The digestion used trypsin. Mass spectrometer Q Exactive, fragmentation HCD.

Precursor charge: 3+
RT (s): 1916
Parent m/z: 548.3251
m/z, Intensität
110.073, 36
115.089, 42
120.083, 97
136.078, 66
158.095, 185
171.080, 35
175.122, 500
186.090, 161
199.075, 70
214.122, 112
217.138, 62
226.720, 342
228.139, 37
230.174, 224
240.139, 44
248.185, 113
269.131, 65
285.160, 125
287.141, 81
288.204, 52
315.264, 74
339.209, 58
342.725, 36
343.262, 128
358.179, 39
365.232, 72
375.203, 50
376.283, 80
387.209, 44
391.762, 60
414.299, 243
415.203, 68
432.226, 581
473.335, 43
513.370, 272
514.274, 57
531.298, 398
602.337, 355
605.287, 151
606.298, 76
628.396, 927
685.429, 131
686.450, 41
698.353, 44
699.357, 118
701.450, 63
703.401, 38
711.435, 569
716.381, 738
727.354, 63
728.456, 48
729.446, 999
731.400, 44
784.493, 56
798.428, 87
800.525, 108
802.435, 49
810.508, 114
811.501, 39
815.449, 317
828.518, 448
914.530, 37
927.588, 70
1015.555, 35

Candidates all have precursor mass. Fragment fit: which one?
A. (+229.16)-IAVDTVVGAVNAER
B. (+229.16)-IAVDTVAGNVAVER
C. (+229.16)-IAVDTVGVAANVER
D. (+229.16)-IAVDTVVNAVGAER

Candidate D: (+229.16)-IAVDTVVNAVGAER.

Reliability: secure
Annotated peaks: 158.095 is y1-NH3; 175.122 is y1; 186.090 is internal NA; 214.122 is internal VN; 228.139 is internal AVG; 230.174 is whole tag; 285.160 is internal VNA; 287.141 is y2-NH3; 315.264 is a1; 343.262 is b1; 358.179 is y3-NH3; 375.203 is y3; 414.299 is b2; 415.203 is y4-NH3; 432.226 is y4; 513.370 is b3; 514.274 is y5-NH3; 531.298 is y5; 602.337 is y6; 628.396 is b4; 699.357 is y7-NH3; 701.450 is a5; 711.435 is b5-H2O; 716.381 is y7; 729.446 is b5; 798.428 is y8-NH3; 800.525 is a6; 810.508 is b6-H2O; 811.501 is b6-H2O isotope; 815.449 is y8; 828.518 is b6; 914.530 is y9; 927.588 is b7